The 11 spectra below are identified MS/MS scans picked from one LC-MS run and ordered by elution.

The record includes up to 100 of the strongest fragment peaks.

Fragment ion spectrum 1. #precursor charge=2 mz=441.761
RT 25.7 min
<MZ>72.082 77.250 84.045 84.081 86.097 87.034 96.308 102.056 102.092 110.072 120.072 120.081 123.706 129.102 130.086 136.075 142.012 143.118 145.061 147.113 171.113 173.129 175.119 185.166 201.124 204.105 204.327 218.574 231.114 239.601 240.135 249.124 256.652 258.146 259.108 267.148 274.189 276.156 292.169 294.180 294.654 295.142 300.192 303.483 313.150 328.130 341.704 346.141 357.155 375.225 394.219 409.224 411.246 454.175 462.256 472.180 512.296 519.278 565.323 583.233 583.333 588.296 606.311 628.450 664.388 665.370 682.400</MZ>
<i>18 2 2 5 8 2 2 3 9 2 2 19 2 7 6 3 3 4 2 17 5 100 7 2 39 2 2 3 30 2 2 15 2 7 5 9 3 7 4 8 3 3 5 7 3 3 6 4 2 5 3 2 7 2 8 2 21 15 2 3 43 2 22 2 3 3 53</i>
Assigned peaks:
72.08  imm V
86.10  imm L/I
110.07  imm H
143.12  internal VA-CO
171.11  internal VA
173.13  a2
175.12  y1
201.12  b2
256.65  y4²⁺
274.19  y2
292.17  y5²⁺
300.19  b3
341.70  y6²⁺
394.22  y3-NH3
411.25  y3
512.30  y4
565.32  y5-H2O
583.33  y5
664.39  y6-H2O
665.37  y6-NH3
682.40  y6
Potential peptides:
  SIVATHVR | 0.99
Formula: C38H67N13O11
Bonds covered: 6 of 7
Probable second peptide in the scan: EFSGSVEK [z=2] - y1 147.11, y2 276.16, y3 375.23, y4 462.26, y5 519.28, y6 606.31

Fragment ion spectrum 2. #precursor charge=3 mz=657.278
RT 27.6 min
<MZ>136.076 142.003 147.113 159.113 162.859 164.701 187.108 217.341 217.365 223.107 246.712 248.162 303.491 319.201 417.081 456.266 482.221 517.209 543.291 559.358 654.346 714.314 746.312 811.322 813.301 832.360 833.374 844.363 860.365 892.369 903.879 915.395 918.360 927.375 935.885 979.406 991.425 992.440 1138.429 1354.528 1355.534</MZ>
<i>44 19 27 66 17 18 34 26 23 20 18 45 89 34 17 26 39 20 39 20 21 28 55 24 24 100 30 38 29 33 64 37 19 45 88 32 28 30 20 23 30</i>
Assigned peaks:
136.08  imm Y
147.11  y1
159.11  a2
187.11  b2
248.16  y2
319.20  y3
456.27  y4
517.21  internal SYEH
543.29  y5
714.31  y12-CH4SO²⁺
746.31  y12²⁺
832.36  y7
844.36  b7
860.37  y14-CH4SO²⁺
892.37  y14²⁺
903.88  y15-CH4SO²⁺
927.38  y15-NH3²⁺
935.89  y15²⁺
979.41  y8
991.43  b8
Potential peptides:
  VSYEHNNFM[+15.9949]C[+58.0055]QSHATK | 0.90

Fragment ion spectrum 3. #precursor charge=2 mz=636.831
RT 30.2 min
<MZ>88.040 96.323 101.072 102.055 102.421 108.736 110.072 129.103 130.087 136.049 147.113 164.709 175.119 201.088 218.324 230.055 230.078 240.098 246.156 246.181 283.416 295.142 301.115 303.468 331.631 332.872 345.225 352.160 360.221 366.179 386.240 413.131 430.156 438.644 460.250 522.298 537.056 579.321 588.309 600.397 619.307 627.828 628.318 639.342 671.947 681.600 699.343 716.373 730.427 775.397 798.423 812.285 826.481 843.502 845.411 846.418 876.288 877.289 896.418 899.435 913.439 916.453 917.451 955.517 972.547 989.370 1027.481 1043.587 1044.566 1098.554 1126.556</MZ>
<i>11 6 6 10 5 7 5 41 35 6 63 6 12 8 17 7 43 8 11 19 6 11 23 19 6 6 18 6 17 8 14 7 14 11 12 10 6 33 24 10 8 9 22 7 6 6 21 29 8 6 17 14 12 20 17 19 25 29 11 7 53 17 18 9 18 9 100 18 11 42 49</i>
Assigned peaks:
88.04  a1
102.06  imm E
129.10  y1-H2O
130.09  y1-NH3
147.11  y1
201.09  internal AE
230.08  b2
246.18  y2
301.12  b3
360.22  y3
413.13  b4-NH3
430.16  b4
522.30  y9²⁺
579.32  y10²⁺
627.83  prec-H2O²⁺
628.32  prec-NH3²⁺
699.34  b6
730.43  y6
798.42  b7
826.48  y7-NH3
843.50  y7
896.42  b8-NH3
913.44  b8
955.52  y8-NH3
972.55  y8
1027.48  b9
1043.59  y9
1098.55  a10
1126.56  b10
Potential peptides:
  DNAEIRVDNVK | 0.99
Formula: C52H89N17O20
Bonds covered: 10 of 10
Probable second peptide in the scan: VHDM(ox)M(ox)DDIAEQQDVAR [z=3] - y1 175.12, y2 246.16, y3 345.23, b3 352.16, y4 460.25, y5 588.31, y6 716.37, y7 845.41, b7 876.29, y8 916.45, b8 989.37

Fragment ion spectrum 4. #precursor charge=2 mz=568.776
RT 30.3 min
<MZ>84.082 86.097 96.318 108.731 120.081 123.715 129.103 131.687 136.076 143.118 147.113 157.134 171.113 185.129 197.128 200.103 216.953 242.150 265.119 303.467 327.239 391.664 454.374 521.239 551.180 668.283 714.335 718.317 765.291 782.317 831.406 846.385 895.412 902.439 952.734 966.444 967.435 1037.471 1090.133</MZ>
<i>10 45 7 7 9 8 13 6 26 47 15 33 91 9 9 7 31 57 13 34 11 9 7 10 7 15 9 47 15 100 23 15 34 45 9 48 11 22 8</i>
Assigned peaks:
84.08  imm K-NH3
86.10  imm L/I
129.10  y1-H2O
143.12  a2
147.11  y1
157.13  internal AI-CO
171.11  b2
185.13  internal AI
242.15  b3
391.66  y7²⁺
521.24  y5
668.28  y6
718.32  y7-CH4SO
765.29  y7-NH3
782.32  y7
831.41  y8-CH4SO
895.41  y8
902.44  y9-CH4SO
966.44  y9
1037.47  y10
Potential peptides:
  VAAINM[+15.9949]C[+58.0055]GGVK | 0.90

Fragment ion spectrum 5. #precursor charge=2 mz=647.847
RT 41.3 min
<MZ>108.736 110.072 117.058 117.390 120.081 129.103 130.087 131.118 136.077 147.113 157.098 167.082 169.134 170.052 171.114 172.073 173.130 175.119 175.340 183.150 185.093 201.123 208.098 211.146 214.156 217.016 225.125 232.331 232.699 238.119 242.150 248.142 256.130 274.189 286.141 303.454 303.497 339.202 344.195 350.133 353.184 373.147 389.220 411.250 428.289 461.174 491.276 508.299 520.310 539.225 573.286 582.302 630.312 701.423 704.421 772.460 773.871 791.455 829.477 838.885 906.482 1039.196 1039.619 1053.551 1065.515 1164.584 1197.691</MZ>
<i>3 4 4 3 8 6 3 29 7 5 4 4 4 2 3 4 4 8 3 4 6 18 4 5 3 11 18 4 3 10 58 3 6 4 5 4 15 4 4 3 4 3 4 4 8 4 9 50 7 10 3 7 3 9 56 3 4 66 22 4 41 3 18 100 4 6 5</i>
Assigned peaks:
110.07  imm H
120.08  imm F
157.10  internal SP-CO
167.08  internal SP-H2O
175.12  y1
185.09  internal SP
214.16  a2
225.13  b2-NH3
242.15  b2
274.19  y2
389.22  b3
411.25  y3
491.28  y4-NH3
508.30  y4
582.30  y10-H2O²⁺
704.42  y6
791.46  y7
906.48  y8
1053.55  y9
1164.58  y10-NH3
Potential peptides:
  LQFDSPVPHVR | 0.99
Formula: C59H91N17O16
Bonds covered: 8 of 10

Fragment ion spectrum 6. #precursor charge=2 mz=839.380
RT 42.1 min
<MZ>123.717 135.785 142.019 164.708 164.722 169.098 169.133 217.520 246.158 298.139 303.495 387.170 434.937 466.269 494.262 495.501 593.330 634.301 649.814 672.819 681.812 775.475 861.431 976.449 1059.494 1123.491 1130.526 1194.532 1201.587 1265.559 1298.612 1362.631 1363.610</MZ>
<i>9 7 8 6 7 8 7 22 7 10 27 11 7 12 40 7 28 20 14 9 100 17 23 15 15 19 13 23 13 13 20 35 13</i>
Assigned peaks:
169.10  internal PA
246.16  y2
298.14  b3-H2O
387.17  internal PAAM[+15.9949]
634.30  y6
649.81  y13-CH4SO²⁺
681.81  y13²⁺
861.43  y8
976.45  y9
1059.49  y10-CH4SO
1123.49  y10
1130.53  y11-CH4SO
1194.53  y11
1265.56  y12
1362.63  y13
Potential peptides:
  ESVPAAM[+15.9949]DNIC[+58.0055]GAVAR | 0.90

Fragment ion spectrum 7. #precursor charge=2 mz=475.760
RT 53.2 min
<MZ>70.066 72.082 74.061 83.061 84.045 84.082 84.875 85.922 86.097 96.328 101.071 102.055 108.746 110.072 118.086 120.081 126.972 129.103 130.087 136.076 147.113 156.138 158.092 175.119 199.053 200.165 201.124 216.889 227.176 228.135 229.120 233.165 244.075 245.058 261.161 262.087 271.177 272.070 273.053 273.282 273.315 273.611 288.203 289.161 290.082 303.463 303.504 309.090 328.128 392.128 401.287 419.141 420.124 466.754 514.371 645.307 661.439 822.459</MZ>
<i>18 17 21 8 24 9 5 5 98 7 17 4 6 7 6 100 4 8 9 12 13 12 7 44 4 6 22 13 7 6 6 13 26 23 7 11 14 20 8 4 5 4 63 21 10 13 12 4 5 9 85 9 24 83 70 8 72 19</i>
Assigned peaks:
84.05  imm Q-NH3
86.10  imm L/I
101.07  a1
120.08  imm F
158.09  y1-NH3
175.12  y1
227.18  internal LI
233.17  internal FL-CO
261.16  internal FL
262.09  a2
271.18  y2-NH3
272.07  b2-H2O
273.05  b2-NH3
288.20  y2
290.08  b2
309.09  internal C[+58.0055]F
401.29  y3
419.14  b3-H2O
420.12  b3-NH3
466.75  prec-H2O²⁺
514.37  y4
645.31  b5-H2O
661.44  y5
822.46  y6
Potential peptides:
  QC[+58.0055]FLILR | 0.90

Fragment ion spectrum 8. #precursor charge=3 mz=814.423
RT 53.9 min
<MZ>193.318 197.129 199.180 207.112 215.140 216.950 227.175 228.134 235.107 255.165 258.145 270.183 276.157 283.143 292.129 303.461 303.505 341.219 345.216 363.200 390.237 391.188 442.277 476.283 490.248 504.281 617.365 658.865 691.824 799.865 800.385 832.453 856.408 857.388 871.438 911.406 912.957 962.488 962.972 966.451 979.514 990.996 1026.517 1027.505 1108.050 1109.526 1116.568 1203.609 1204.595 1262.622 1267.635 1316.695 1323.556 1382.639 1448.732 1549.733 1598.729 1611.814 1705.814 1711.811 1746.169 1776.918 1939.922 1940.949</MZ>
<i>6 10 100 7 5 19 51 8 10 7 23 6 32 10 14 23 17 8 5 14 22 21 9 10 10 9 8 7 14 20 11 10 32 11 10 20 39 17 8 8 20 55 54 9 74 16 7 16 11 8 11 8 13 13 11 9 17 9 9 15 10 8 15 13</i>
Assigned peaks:
197.13  internal LT-H2O
199.18  a2
207.11  internal YA-CO
215.14  internal LT
227.18  b2
228.13  internal AGV
235.11  internal YA
258.15  y2-H2O
270.18  internal GVI
276.16  y2
292.13  internal YAG
341.22  internal AGVI
390.24  b3
391.19  y3
490.25  y4
617.37  b6
691.82  y12²⁺
799.87  y14²⁺
856.41  y15²⁺
911.41  y8
912.96  y16²⁺
962.49  y17²⁺
991.00  y18²⁺
1026.52  y19²⁺
1108.05  y20²⁺
1267.64  y11
1382.64  y12
1598.73  y14
1711.81  y15
Potential peptides:
  LIYAGVILTDDRTVGSYNVDEK | 0.99
Formula: C108H173N27O37
Bonds covered: 13 of 21

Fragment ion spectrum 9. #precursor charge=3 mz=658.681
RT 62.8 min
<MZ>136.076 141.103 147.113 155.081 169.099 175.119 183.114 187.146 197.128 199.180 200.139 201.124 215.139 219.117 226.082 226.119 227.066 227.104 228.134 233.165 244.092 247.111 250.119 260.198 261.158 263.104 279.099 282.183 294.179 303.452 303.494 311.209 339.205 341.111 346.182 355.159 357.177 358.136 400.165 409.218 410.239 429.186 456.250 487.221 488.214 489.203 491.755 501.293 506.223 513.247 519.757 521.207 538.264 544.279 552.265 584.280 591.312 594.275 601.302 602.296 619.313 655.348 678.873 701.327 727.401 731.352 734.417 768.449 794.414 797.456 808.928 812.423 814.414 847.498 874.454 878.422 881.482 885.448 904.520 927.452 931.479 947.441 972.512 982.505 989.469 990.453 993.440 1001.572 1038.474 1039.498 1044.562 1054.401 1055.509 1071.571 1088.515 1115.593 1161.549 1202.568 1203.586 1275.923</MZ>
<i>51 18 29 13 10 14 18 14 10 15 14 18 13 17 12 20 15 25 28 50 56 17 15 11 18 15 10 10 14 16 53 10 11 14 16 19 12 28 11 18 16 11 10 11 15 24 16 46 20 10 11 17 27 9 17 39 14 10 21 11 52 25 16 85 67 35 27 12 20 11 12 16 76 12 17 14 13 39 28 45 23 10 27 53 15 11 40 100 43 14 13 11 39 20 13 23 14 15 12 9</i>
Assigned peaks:
136.08  imm Y
147.11  y1
200.14  a2
228.13  b2
488.21  b4-H2O
489.20  b4-NH3
501.29  y9²⁺
506.22  b4
591.31  a5
601.30  b5-H2O
619.31  b5
655.35  internal PGLC[+58.0055]LL
734.42  y6
847.50  y7
904.52  y8
1001.57  y9
Potential peptides:
  QVYDLPEQPGLC[+58.0055]LLLSK | 0.90

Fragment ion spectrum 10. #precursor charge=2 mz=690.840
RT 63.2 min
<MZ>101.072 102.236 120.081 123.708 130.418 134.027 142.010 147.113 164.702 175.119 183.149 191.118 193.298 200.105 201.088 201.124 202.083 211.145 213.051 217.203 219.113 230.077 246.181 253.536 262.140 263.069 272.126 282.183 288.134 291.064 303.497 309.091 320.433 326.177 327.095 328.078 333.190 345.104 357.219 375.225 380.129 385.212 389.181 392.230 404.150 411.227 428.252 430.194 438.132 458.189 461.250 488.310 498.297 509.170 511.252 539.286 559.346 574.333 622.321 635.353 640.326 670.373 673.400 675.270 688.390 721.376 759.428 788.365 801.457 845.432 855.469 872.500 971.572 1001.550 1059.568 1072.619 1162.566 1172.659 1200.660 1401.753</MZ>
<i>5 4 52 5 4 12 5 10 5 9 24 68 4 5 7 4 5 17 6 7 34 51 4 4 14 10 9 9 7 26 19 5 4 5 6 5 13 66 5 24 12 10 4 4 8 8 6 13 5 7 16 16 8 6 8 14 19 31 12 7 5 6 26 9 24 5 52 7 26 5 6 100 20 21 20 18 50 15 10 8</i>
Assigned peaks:
120.08  imm F
147.11  y1
191.12  a2
201.09  internal AE
219.11  b2
262.14  y2
263.07  internal C[+58.0055]E-CO
272.13  internal AEA
291.06  internal C[+58.0055]E
309.09  internal FC[+58.0055]
357.22  y3-H2O
375.23  y3
380.13  b3
404.15  internal C[+58.0055]EL
438.13  internal FC[+58.0055]E
488.31  y4
509.17  b4
559.35  y5
670.37  y6-H2O
688.39  y6
759.43  y7
872.50  y8
1001.55  y9
1162.57  y10
Potential peptides:
  AFC[+58.0055]ELAEAILDK | 0.90

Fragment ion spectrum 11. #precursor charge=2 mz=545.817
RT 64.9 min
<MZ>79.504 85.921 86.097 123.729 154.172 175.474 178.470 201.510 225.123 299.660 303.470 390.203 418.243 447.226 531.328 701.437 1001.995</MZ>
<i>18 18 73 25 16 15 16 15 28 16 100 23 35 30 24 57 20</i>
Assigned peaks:
86.10  imm L/I
225.12  b2-H2O
390.20  b3
418.24  y4
447.23  b4
531.33  y5
701.44  y7
Potential peptides:
  (ac)-SLFGLIVSGR | 0.90
Formula: C50H83N13O14
Bonds covered: 4 of 9

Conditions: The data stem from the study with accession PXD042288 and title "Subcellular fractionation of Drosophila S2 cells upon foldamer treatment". organism=Drosophila melanogaster. The sample: material: cultured cells; medium: Schneider's Drosophila medium; time: 48 h. Proteolysis: trypsin. Spectra from Q Exactive HF, fragmentation method HCD.